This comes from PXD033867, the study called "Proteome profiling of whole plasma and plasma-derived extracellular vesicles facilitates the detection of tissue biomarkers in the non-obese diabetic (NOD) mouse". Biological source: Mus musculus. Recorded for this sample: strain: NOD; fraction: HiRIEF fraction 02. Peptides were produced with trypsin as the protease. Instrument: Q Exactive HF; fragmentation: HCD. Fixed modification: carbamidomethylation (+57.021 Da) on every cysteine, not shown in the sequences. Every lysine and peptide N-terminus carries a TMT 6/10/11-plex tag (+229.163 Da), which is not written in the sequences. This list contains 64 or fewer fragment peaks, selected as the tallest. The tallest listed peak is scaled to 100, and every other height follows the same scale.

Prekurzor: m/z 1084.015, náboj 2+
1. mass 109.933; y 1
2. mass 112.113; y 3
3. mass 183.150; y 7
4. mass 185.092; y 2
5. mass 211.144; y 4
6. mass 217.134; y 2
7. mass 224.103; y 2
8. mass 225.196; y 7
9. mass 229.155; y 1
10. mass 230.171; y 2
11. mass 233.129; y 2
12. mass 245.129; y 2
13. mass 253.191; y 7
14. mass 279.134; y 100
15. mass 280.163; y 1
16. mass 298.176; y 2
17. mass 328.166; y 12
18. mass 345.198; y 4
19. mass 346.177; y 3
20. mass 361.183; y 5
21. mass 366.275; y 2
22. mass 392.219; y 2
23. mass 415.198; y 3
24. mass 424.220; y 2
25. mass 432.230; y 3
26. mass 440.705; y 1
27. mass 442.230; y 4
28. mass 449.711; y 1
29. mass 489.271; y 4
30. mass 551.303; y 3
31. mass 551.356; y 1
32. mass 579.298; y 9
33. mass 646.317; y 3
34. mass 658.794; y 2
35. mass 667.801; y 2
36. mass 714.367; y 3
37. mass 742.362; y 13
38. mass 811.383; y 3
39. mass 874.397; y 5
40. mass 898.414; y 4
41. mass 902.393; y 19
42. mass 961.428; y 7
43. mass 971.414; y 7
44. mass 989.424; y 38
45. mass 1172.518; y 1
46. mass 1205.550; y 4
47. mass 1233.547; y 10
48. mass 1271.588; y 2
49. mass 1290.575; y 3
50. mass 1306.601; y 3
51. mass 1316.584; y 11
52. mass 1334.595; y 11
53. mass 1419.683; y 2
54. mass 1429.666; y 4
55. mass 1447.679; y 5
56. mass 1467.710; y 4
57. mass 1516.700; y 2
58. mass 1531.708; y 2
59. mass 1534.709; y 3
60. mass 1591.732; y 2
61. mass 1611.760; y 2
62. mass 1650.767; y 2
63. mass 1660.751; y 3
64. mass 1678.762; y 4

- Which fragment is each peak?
  y2 +PY 279.134
y3 +L 392.219
y4 +P 489.271
b1 +D 345.198
b2 +S 432.230
b3 +F 579.298
b4 +Y 742.362
b5 +C 902.393
b6 +S 989.424
b8 +PF 1233.547
b9 +T 1334.595
b10 +I 1447.679
b11 +S 1534.709
b12 +G 1591.732
b13 +S 1678.762
b6-H2O 971.414
b9-H2O 1316.584
b10-H2O 1429.666
b11-H2O 1516.700
b13-H2O 1660.751
a3 551.303
a4 714.367
a5 874.397
a6 961.428
a8 1205.550
a9 1306.601
a10 1419.683
a13 1650.767
int PL-CO 183.150
int SP 185.092
int PL 211.144
int PF-CO 217.134
int PF 245.129
int SPL-H2O 280.163
int SPL 298.176
int PFT-H2O 328.166
int PFT 346.177
tag ion 230.171

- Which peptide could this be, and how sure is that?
  DSFYCSPFTISGSPLPY
P(correct): 99%

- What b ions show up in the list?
  b1, b2, b3, b4, b5, b6, b8, b9, b10, b11, b12 and b13.